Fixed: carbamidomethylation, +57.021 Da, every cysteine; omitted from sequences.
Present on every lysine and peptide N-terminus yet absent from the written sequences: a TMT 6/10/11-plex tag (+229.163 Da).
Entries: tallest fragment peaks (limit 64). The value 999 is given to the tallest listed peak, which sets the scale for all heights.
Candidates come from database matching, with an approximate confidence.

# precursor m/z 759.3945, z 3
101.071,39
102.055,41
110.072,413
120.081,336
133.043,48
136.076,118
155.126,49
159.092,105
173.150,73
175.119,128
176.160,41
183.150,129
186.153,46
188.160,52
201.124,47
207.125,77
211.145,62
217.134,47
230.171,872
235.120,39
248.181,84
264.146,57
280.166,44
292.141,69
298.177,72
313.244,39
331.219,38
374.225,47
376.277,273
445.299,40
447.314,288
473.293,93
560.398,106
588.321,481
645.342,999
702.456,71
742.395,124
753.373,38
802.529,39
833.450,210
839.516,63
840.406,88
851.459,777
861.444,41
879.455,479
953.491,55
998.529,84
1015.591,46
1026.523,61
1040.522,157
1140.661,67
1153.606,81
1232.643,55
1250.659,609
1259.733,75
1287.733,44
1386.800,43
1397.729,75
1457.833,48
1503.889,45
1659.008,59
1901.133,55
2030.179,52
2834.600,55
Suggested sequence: SGVDGPHFPLSLSTCLFGR 0.99
Modifications: only the fixed ones
Mass error: -0.2 ppm
Explained intensity: 73%
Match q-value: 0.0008
From protein: Proliferation marker protein Ki-67 (MKI67, P46013)
Residues: 13-31
Taxon: Homo sapiens
Observed mass: 2275.162 Da
Marked peaks:
imm. H 110.072
imm. F 120.081
imm. C(cam) 133.043
y1 175.119
int(PL-28) 183.150
int(LS) 201.124
int(PH-28) 207.125
int(PL) 211.145
whole tag 230.171
int(PH) 235.120
int(PLS-18) 280.166
int(GPH) 292.141
int(PLS) 298.177
b2 374.225
a3 445.299
b3 473.293
b4 588.321
b5 645.342
b6 742.395
y6 753.373
y7 840.406
a7 851.459
b7-18 861.444
b7 879.455
y8 953.491
a8 998.529
b8 1026.523
y9 1040.522
y10 1153.606
y11-18 1232.643
y11 1250.659
y12 1397.729

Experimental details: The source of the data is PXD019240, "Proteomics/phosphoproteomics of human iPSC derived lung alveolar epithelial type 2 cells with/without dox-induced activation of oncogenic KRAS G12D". Derived from Homo sapiens. Experimental condition: strain: iPSC line with NKX2-1 GFP and SFTPC tdTomato reporters; material: iPSC-derived alveolar epithelial type 2 cells; genotype: doxycycline-inducible KRAS G12D in AAVS1; extract: whole proteome; tmt mix: doxycycline vs vehicle. Digestion: trypsin. MS/MS acquired on Q Exactive HF-X. Note that fragments of known charge are reported as if singly charged.